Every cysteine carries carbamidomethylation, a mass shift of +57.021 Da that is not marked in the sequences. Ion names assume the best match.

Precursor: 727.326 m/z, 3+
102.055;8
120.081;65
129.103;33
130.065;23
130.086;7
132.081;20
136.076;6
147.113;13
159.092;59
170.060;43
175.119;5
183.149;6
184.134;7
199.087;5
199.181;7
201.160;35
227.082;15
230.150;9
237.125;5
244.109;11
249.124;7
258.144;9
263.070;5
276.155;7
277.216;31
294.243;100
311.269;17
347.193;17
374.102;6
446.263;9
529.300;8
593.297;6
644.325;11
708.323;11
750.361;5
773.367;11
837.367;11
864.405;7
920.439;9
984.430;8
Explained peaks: 147.11: y1+ +K | 276.16: y2+ +E | 347.19: y3+ +A | 446.26: y4+ +V | 593.30: y5+ +M(ox) | 708.32: y6+ +D | 837.37: y7+ +E | 984.43: y8+ +F | 244.11: b2+ +WG | 129.10: y1-H2O+ | 130.09: y1-NH3+ | 258.14: y2-H2O+ | 529.30: y5-CH4SO+ | 644.33: y6-CH4SO+ | 773.37: y7-CH4SO+ | 920.44: y8-CH4SO+ | 750.36: b6-NH3+ | 864.41: b7-NH3+ | 102.06: immonium E | 120.08: immonium F | 159.09: immonium W
Putative IDs:
1. WGFTKFNADEFEDM(ox)VAEK [confident]
PTMs: oxidation on M14; Explained intensity: 48%; Bond coverage: 9 of 17; Protein match: Large ribosomal subunit protein uL16 (RPL10, P27635); Position in protein: 171-188; Protein's organism: Homo sapiens; Precursor neutral mass: 2178.956 Da

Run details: The analysed material came from Homo sapiens. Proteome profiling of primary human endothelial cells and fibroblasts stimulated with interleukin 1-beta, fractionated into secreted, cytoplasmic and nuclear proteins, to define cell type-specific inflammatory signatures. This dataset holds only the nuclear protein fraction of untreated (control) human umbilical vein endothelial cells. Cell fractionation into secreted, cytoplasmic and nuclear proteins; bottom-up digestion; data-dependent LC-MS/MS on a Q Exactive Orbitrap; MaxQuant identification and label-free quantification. Sample details: strain: primary human umbilical vein endothelial cells (HUVEC); material: cells; extract: nuclear protein fraction; treatment: untreated control; method: Q Exactive, data-dependent label-free. Peptides were generated by digestion with trypsin. Note that fragmentation was by HCD.